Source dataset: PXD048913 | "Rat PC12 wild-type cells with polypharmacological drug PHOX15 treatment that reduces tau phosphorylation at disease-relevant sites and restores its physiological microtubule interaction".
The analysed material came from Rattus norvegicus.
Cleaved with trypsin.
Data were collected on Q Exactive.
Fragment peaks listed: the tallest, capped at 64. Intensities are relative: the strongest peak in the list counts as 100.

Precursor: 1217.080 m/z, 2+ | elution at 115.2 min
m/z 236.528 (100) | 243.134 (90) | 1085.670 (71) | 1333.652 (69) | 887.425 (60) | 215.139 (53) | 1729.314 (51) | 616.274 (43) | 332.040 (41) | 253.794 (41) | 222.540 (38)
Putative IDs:
- IEIDNGDELTADFLYDEVHPK | 60%
Peaks accounted for:
ion	m/z
b2	243.134
y11	1333.652
y7	887.425
a2	215.139